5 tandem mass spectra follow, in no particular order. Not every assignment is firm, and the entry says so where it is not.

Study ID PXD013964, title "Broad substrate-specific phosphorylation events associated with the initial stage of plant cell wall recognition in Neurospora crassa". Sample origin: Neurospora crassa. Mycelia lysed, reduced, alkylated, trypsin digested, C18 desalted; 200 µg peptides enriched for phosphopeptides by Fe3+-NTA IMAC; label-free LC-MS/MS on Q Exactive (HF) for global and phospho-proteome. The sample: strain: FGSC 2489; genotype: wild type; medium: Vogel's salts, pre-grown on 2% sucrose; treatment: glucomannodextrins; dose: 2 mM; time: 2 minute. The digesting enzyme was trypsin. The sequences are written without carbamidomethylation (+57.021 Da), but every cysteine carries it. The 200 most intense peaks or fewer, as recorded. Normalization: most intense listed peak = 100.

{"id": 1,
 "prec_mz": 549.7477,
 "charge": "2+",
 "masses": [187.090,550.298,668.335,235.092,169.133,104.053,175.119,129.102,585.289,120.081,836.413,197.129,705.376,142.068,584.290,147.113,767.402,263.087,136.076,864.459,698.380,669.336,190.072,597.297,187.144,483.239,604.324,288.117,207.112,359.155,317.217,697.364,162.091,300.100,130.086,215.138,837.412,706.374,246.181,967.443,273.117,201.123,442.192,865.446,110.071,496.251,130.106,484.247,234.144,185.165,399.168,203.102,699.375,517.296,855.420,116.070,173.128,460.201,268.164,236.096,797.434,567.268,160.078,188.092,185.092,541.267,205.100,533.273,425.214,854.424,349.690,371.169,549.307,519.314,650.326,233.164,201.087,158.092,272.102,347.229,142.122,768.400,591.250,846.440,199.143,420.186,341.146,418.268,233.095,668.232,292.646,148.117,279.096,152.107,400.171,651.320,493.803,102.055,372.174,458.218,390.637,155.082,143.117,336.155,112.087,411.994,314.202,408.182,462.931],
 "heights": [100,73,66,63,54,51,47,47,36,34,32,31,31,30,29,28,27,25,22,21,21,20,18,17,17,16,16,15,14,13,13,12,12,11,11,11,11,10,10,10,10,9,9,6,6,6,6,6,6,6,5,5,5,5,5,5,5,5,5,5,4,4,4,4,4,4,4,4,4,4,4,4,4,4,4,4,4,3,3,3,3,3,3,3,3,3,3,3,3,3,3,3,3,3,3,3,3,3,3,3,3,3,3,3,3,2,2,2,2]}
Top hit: MMMTSGE(me)AVK
Confidence in the match: fairly confident
Modifications: methylation on E7
Formula: C44H79N11O15S3
Error: -10.1 ppm
Annotation: imm M 104.05; y1-H2O 129.10; y1-NH3 130.09; y1-H2O isotope 130.11; y1 147.11; y1 isotope 148.12; a2 235.09; a2 isotope 236.10; y2 246.18; b2 263.09; SGE(me) internal 288.12; y3 317.22; SGE(me)A internal 359.16; y5 517.30; y6 604.32; y7 705.38; y7 isotope 706.37; y8 836.41; y8 isotope 837.41; y9 967.44

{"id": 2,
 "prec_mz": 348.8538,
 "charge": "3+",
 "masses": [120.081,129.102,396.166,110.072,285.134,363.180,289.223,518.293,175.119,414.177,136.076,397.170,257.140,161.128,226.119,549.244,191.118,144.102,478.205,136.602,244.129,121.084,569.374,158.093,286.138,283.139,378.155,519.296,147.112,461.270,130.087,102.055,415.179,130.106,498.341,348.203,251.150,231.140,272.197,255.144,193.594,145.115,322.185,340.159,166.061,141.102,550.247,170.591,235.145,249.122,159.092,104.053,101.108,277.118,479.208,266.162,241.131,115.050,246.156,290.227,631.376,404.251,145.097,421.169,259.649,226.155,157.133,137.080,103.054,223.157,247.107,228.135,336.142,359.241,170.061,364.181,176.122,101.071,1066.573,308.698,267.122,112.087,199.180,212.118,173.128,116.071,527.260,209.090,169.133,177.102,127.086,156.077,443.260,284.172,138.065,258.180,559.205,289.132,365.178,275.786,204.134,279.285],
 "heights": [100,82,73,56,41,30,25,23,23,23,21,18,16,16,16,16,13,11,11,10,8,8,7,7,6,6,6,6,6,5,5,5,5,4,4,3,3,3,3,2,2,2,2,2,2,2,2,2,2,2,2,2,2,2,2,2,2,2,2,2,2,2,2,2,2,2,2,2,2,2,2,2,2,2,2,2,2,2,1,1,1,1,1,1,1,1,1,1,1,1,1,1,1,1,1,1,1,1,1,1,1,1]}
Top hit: HFELGGDK(me)K
Confidence in the match: fairly confident
Modifications: methylation on K8
Formula: C47H73N13O14
Error: -0.4 ppm
Annotation: imm K 101.11; imm E 102.06; imm H 110.07; GG internal 115.05; imm F 120.08; imm F isotope 121.08; y1-H2O 129.10; y1-NH3 130.09; y1-H2O isotope 130.11; y2-NH3++ 136.60; y2++ 145.12; y1 147.11; LGG internal 228.14; y4++ 231.14; FE-CO internal 249.12; a2 257.14; y5++ 259.65; b2-H2O 267.12; y2-NH3 272.20; FE internal 277.12; b2 285.13; b2 isotope 286.14; y2 289.22; y2 isotope 290.23; b3-H2O 396.17; b3-H2O isotope 397.17; y3 404.25; b3 414.18; b3 isotope 415.18; y4-H2O 443.26; y4 461.27; y5 518.29; y5 isotope 519.30; b4 527.26; y6 631.38

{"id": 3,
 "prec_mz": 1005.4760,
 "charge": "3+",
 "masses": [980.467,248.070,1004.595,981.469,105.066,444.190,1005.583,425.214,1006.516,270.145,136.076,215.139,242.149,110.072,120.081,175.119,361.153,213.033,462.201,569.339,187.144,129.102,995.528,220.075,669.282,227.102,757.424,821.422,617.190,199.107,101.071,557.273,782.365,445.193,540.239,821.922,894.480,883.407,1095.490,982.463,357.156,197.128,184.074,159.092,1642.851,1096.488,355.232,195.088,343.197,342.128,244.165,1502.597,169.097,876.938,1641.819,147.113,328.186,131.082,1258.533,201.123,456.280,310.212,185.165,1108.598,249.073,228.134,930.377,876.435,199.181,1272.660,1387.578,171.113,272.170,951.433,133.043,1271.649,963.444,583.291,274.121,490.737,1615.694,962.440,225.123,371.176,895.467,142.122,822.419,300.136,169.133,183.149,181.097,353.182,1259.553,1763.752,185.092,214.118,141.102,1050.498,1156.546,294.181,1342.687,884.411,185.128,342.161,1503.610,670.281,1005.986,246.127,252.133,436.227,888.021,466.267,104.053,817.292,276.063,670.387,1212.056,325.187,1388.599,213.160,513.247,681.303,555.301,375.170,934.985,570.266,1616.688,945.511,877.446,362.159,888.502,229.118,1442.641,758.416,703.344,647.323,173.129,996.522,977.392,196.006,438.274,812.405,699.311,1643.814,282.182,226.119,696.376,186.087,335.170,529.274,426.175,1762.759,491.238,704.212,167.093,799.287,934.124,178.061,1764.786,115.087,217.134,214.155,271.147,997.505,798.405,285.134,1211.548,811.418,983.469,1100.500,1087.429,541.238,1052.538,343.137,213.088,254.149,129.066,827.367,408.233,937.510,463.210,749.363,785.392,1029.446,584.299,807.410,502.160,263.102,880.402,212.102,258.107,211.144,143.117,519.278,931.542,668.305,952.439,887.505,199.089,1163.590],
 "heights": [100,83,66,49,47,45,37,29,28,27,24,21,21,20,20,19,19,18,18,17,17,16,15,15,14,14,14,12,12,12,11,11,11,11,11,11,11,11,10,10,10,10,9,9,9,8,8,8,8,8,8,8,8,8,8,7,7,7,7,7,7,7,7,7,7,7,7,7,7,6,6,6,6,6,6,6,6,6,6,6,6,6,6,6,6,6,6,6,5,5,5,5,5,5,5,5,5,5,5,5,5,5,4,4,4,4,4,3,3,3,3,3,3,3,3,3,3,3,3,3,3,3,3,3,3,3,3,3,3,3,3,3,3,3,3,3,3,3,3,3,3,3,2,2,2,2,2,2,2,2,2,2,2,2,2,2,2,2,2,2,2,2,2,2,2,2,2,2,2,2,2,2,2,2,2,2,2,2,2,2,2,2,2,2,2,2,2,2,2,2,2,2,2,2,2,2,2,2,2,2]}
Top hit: SCLTIQLIQ(deam)GHFLDEYDPTIEDSYR
Confidence in the match: tentative
Runners-up: SCLTIQLIQGHFLDEYDPTIEDSYR with an M+1 precursor (doubtful); SCLTIQ(deam)LIQGHFLDEYDPTIEDSYR (doubtful)
Annotation for the leading candidate: imm Q 101.07; imm H 110.07; imm F 120.08; imm C(cam) 133.04; imm Y 136.08; GH-CO internal 167.09; PT-CO internal 171.11; y1 175.12; PT-H2O internal 181.10; DP-CO internal 185.09; LT-CO internal 187.14; GH internal 195.09; LT-H2O internal 197.13; PT internal 199.11; LD-CO internal 201.12; DP internal 213.09; IQ-CO internal 214.16; LT internal 215.14; a2 220.08; LD internal 229.12; IQ internal 242.15; CL-CO internal 246.13; b2 248.07; b2 isotope 249.07; CL internal 274.12; HF internal 285.13; TIQ-H2O internal 325.19; b3-H2O 343.14; TIQ internal 343.20; IQL internal 355.23; CLT-H2O internal 357.16; b3 361.15; b3 isotope 362.16; CLT internal 375.17; y3 425.21; b4-H2O 444.19; IEDS internal 445.19; LTIQ internal 456.28; b4 462.20; y8++ 490.74; y8++ isotope 491.24; HFLD internal 513.25; y4 540.24; y4 isotope 541.24; b5-H2O 557.27; y5 669.28; y5 isotope 670.28; b6 703.34; y6 782.37; b7-H2O 798.41; y7 883.41; y7 isotope 884.41; y8-NH3 963.44; y8 980.47; y8 isotope 981.47; y9 1095.49; y9 isotope 1096.49; y19++ 1156.55; y20-H2O++ 1211.55; y20-H2O++ isotope 1212.06; y13 1615.69; y13 isotope 1616.69; y14 1762.76

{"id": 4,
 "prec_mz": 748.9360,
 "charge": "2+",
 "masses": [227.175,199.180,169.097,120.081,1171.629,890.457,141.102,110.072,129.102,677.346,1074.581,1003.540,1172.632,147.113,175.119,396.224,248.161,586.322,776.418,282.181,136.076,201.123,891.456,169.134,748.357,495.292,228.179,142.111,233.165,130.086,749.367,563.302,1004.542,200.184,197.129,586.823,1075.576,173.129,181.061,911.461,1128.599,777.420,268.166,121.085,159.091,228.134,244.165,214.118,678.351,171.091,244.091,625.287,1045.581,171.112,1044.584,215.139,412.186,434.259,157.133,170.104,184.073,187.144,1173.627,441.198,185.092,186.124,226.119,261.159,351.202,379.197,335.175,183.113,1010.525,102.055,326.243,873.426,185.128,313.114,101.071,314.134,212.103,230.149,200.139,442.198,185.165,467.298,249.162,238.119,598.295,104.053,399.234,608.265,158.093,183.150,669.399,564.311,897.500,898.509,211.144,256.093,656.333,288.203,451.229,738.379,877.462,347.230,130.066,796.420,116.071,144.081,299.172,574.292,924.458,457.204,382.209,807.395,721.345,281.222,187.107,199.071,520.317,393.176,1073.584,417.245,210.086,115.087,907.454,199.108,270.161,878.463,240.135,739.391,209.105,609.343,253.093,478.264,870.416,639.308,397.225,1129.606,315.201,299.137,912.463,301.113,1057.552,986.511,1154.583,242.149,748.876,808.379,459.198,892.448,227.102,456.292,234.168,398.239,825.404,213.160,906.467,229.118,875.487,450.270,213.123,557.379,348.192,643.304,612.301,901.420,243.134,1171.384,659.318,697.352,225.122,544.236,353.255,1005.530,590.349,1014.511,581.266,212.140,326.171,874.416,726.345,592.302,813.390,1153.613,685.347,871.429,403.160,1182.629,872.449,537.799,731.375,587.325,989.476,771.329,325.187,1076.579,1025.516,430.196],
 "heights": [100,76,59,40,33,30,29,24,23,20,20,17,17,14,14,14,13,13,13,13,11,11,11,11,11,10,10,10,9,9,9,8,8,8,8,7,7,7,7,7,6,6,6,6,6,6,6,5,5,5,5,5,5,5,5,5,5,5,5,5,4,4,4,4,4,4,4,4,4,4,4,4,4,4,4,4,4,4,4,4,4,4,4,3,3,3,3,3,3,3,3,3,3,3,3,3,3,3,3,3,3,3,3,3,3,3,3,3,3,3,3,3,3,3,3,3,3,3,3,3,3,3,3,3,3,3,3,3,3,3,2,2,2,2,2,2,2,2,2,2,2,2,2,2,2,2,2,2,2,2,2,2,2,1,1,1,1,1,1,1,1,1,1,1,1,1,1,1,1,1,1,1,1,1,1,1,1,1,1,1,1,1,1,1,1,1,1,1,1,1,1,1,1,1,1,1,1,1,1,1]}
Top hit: no peptide assigned

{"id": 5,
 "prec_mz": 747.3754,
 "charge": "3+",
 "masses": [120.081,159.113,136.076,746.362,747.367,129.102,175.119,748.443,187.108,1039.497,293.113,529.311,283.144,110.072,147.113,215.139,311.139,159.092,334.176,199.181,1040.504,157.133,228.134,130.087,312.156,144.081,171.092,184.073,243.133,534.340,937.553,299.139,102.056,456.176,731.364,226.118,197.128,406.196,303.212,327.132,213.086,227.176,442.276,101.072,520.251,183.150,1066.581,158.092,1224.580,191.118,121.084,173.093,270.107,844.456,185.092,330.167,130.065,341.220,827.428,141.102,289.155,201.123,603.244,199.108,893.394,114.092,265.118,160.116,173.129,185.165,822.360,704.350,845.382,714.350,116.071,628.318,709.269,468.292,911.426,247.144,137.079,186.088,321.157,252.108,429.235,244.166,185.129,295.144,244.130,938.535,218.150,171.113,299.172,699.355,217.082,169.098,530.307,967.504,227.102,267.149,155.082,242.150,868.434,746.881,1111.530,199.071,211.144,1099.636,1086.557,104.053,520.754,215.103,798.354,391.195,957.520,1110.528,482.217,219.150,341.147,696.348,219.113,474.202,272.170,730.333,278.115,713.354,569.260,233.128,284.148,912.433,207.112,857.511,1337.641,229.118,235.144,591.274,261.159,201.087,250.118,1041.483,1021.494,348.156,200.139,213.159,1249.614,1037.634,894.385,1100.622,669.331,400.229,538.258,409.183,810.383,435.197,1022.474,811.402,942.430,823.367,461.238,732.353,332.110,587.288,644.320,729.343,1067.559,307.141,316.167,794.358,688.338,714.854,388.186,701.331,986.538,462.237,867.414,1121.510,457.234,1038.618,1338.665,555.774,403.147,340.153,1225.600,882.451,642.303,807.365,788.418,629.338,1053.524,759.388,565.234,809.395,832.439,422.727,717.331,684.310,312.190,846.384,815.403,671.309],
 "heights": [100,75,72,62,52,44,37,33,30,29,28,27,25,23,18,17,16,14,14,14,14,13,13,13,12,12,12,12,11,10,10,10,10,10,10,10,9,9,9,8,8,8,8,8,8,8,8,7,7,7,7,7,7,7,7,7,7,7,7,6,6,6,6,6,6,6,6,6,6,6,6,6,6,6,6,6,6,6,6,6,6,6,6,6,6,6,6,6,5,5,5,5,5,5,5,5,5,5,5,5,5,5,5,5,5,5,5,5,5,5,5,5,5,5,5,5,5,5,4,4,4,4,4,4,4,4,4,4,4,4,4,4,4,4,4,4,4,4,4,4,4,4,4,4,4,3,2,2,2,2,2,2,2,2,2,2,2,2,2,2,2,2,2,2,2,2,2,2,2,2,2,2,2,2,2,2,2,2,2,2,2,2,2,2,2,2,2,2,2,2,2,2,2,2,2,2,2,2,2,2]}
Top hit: DKFAEIQSAYEILSDPEKR with an M+1 precursor
Confidence in the match: tentative
Runners-up: DKFAEIQ(deam)SAYEILSDPEKR (doubtful)
Annotation for the leading candidate: imm Q 101.07; imm E 102.06; imm F 120.08; imm F isotope 121.08; imm Y 136.08; imm Y isotope 137.08; y1-NH3 158.09; y1 175.12; b2-H2O 226.12; b2-NH3 227.10; b2 244.13; y2 303.21; FAE internal 348.16; YEI-H2O internal 388.19; b3 391.20; YEI internal 406.20; y7++ 422.73; ILSD internal 429.24; FAEI internal 461.24; y4 529.31; b5 591.27; b6 704.35; y6-H2O 713.35; y6-NH3 714.35; y6 731.36; y13-H2O++ 759.39; b7-NH3 815.40; y7-NH3 827.43; y7 844.46; y8 957.52